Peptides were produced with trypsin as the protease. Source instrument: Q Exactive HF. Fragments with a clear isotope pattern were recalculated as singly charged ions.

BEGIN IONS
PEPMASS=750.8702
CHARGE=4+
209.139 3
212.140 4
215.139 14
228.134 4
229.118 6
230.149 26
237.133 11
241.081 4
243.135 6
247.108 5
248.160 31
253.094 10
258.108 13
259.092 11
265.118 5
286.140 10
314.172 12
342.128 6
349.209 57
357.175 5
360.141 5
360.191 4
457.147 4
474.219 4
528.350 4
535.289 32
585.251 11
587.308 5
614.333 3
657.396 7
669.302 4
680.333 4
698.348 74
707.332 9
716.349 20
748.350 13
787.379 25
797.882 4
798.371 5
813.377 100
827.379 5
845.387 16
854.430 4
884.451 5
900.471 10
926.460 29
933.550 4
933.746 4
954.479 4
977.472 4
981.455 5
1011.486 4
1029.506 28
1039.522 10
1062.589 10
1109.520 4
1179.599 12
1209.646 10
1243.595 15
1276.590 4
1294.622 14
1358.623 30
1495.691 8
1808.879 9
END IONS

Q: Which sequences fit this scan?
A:
1) ALEETKDLEYTIVHN(deam)GM(ox)LLDYWTTK	near certain, 99%

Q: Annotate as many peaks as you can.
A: 248.16 [y2] | 349.21 [y3] | 535.29 [y4] | 698.35 [y5] | 813.38 [y6] | 926.46 [y7] | 1243.60 [y10] | 1358.62 [y11] | 1495.69 [y12] | 748.35 [y12++] | 797.88 [y13++] | 854.43 [y14++] | 1808.88 [y15] | 314.17 [b3] | 787.38 [b7] | 900.47 [b8] | 1029.51 [b9] | 981.46 [b17++] | 230.15 [y2-H2O] | 680.33 [y5-H2O] | 1179.60 [y10-CH4SO] | 1294.62 [y11-CH4SO] | 716.35 [y12-CH4SO++] | 977.47 [y16-H2O++] | 1011.49 [b9-H2O] | 1276.59 [b11-NH3] | 209.14 [internal VH-CO] | 215.14 [internal TI] | 229.12 [internal DL] | 237.13 [internal VH] | 241.08 [internal EE-H2O] | 243.14 [internal LE] | 247.11 [internal YT-H2O] | 253.09 [internal HN(deam)] | 259.09 [internal EE] | 265.12 [internal YT] | 342.13 [internal EET-H2O] | 360.14 [internal EET] | 457.15 [internal HN(deam)GM(ox)] | 474.22 [internal ETKD]